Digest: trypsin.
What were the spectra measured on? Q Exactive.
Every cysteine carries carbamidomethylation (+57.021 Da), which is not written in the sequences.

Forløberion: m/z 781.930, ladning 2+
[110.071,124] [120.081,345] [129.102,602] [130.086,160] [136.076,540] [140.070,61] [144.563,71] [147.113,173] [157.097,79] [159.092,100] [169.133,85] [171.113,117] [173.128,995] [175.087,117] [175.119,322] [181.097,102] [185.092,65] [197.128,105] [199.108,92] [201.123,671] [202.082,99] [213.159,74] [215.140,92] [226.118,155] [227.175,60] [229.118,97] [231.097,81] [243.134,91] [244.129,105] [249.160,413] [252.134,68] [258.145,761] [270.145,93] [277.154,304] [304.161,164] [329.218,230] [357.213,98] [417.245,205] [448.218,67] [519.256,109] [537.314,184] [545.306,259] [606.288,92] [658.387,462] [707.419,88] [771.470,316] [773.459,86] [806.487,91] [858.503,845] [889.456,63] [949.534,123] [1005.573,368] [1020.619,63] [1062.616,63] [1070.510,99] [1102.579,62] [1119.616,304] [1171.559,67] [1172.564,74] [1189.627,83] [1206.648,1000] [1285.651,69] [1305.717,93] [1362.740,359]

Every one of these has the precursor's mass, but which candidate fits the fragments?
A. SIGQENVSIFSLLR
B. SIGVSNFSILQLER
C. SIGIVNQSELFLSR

B = SIGVSNFSILQLER.

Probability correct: 99%
Explained peaks:
175.119,y1
304.161,y2
417.245,y3
545.306,y4
658.387,y5
771.470,y6
858.503,y7
1005.573,y8
1119.616,y9
1206.648,y10
1305.717,y11
1362.740,y12
201.123,b2
258.145,b3
357.213,b4
1102.579,y9-NH3
1189.627,y10-NH3
173.128,a2
329.218,a4
129.102,int. GV-CO
157.097,int. GV
171.113,int. IG
202.082,int. SN
215.140,int. LE-CO
226.118,int. GVS-H2O
227.175,int. IL
243.134,int. LE
244.129,int. GVS
448.218,int. VSNF
120.081,immonium F